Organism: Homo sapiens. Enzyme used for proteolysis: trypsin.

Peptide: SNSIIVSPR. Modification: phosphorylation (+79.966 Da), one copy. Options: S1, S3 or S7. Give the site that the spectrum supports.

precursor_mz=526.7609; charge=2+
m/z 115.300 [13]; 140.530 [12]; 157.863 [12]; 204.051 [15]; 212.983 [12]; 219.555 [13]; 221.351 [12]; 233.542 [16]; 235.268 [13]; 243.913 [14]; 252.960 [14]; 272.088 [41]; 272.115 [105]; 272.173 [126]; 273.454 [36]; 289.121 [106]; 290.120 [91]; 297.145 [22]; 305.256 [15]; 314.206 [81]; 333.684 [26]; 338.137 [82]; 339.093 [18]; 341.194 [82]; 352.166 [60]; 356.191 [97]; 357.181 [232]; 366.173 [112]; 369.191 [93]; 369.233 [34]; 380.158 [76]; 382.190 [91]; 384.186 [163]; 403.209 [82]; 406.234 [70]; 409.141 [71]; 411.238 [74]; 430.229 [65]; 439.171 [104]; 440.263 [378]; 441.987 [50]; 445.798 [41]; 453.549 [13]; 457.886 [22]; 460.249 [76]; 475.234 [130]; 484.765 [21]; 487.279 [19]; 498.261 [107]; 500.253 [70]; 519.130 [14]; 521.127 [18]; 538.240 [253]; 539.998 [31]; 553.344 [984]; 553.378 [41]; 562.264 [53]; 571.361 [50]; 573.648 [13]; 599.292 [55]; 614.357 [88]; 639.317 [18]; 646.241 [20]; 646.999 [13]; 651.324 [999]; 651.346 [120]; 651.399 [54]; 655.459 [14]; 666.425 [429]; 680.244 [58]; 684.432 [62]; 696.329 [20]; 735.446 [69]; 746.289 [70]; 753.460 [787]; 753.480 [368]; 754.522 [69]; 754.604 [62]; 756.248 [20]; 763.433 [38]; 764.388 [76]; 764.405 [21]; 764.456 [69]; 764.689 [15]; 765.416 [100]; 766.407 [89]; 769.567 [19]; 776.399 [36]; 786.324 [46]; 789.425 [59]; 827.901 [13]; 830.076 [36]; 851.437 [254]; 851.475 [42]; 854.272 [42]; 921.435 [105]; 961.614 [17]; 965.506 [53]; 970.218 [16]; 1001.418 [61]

The site turns out to be S7: SNSIIVS[Phospho]PR. Ion evidence (y3 at 439.171, y4 at 538.240 and y5 at 651.324) fits S7, not S3. S7, not S1, is consistent with y4 at 538.240, y5 at 651.324 and y7 at 851.437.

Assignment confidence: almost certain
Peak annotations:
ion	m/z
y2	272.173
y3	439.171
y4	538.240
y5	651.324
y6	764.405
y7	851.437
b6	614.357
y3-98	341.194
y4-98	440.263
y5-98	553.344
y6-98	666.425
y7-98	753.460
b3-17	272.088
b4-18	384.186
b5-17	498.261
int(SII)	314.206
int(IVS[Phospho])	380.158